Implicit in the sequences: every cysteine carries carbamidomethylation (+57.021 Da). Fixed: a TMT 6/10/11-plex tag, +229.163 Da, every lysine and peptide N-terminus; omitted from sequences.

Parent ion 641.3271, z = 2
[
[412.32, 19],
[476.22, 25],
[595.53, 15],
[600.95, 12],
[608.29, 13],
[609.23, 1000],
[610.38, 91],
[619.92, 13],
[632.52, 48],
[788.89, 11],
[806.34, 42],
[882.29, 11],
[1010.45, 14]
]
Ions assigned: 476.22: y(4), 632.52: precursor-H2O^2, 806.34: b(5), 1010.45: b(7)
Shortlist: {"GIYNEGM(+15.99)PR": "probable"}
PTMs: oxidation on M7; Formula: C52[13C]4H89N14[15N]O17S; Precursor error: +0.8 ppm; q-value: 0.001; Taxon: Paratrimastix pyriformis; Order not shown by the fragments: G1-E5, G6-M7, P8-R9

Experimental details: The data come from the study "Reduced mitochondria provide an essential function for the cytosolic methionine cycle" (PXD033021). Material from Paratrimastix pyriformis was analysed. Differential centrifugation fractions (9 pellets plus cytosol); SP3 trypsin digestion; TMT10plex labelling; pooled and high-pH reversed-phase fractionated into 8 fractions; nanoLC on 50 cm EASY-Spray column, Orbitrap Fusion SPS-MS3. Sample conditions: material: cells; tmt channels: differential centrifugation subcellular fractions (LOPIT). Protein digestion was performed with trypsin. Recorded with CID fragmentation (instrument: Orbitrap Fusion). Low-resolution MS/MS; allow 0.5 m/z on fragment masses.